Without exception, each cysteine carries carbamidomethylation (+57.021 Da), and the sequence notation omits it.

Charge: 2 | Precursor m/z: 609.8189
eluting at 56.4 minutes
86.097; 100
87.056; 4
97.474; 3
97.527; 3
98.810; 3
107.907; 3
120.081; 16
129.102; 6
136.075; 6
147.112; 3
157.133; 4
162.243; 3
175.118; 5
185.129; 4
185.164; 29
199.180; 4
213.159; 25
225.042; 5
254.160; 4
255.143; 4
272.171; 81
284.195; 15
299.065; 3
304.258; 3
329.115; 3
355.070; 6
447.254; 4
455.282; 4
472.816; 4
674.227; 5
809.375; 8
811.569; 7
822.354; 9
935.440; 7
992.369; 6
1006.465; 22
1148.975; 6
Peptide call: VIALQCFDPR (very high, 99%)
Elemental formula: C54H87N15O15S
Error: +0.5 ppm
Matched intensity: 76%
Bonds covered: 5 of 9
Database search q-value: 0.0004
From protein: START domain-containing protein (GSPATT00018077001, A0DL43)
Location: 168-177
Residues whose order the peaks leave open: V1-I2, Q5-D8
Fragment matches: 86.097 is imm. L/I, 120.081 is imm. F, 157.133 is internal IA-CO, 175.118 is y1, 185.129 is internal IA, 185.164 is a2, 213.159 is b2, 254.160 is y2-H2O, 255.143 is y2-NH3, 272.171 is y2, 284.195 is b3, 822.354 is y6, 935.440 is y7, 1006.465 is y8

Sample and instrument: The sample was taken from Paramecium tetraurelia. The digestion used trypsin. The instrument used was timsTOF Pro 2.